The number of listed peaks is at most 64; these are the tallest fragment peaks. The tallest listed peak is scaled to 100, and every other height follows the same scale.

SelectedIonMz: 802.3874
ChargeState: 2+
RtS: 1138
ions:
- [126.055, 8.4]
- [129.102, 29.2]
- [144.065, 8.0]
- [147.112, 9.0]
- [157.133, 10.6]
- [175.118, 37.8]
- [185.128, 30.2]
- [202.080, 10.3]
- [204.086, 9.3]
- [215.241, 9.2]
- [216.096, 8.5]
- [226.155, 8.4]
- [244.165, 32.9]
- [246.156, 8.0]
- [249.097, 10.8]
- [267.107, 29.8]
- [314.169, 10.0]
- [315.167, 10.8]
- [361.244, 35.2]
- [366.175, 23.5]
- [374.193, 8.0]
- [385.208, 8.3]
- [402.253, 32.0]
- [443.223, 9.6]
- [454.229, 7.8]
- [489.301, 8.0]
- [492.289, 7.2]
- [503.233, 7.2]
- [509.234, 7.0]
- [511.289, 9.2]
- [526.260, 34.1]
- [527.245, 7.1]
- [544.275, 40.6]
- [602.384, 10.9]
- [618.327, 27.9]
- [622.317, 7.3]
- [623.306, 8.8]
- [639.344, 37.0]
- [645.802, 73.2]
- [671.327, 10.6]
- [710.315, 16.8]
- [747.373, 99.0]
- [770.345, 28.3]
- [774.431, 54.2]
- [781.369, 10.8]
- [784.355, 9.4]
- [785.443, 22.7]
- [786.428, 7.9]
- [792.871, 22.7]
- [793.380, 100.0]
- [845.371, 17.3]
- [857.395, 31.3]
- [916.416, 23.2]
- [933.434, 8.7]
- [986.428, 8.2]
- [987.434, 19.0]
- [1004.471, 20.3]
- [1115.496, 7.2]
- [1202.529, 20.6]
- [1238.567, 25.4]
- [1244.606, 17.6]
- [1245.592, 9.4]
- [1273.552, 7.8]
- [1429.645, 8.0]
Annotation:
y(1)	175.118
y(2)	246.156
y(3)	402.253
y(5)	618.327
y(6)	747.373
y(8)	933.434
y(9)	1004.471
y(12) 2+	645.802
y(13) 2+	710.315
b(2)	185.128
b(3)	314.169
b(4)	385.208
b(7)	671.327
b(9)	857.395
b(10)	986.428
b(12)	1202.529
b(14)	1429.645
y(7)-NH3	845.371
y(8)-NH3	916.416
y(9)-NH3	987.434
y(10)-NH3	1115.496
y(12)-NH3	1273.552
b(5)-H2O	454.229
a(2)	157.133
precursor-H2O 2+	793.380
internal-SQ	216.096
Shortlist:
1. LAEASQAADESERAR | 0.99
PTMs: none; Theoretical neutral mass: 1602.7598 Da; Precursor mass error: +0.3 ppm; Matched intensity: 50%; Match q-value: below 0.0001

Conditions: The sample material stems from Nasonia vitripennis. Digestion protease: trypsin. The instrument was Q Exactive HF.